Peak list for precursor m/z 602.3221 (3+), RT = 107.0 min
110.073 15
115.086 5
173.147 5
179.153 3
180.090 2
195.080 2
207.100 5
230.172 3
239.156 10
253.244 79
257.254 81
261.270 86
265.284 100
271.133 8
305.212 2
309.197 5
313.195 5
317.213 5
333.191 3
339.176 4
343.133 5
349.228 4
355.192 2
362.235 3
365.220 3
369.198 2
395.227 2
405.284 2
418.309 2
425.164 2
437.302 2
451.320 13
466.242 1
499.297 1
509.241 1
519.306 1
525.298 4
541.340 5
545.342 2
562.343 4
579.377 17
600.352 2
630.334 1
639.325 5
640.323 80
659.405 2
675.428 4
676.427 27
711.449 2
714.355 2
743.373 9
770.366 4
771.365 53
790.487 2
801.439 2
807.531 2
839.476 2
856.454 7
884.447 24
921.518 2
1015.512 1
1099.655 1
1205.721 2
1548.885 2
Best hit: (+304.21)-GYDMLMNPQK(+304.21) [99%]
Molecular formula: C67[13C]14H131N15[15N]4O22S2
Share of listed intensity explained: 33%
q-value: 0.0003
From protein: Protein arginine methyltransferase NDUFAF7 (Ndufaf7, A0A9J7GFV5)
Species: Cricetulus griseus
Residues the ladder does not order: M6-N7
Assigned peaks:
305.212 → tag ion
362.235 → b1
451.320 → y1
525.298 → b2
562.343 → y2-NH3
579.377 → y2
640.323 → b3
659.405 → y3-NH3
676.427 → y3
743.373 → a4
771.365 → b4
856.454 → a5
884.447 → b5
921.518 → y5

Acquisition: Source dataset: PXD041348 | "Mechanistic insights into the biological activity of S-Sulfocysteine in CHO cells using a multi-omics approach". Sample from Cricetulus griseus. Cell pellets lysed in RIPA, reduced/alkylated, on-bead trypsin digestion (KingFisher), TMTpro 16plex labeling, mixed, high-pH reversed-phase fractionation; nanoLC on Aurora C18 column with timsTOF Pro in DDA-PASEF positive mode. Recorded for this sample: run type: fraction series; strain: CHO-K1 GS; material: cells; extract: tryptic peptides, high pH reversed-phase fraction; fraction: fraction 3. Cleaved with trypsin. MS/MS acquired on timsTOF Pro.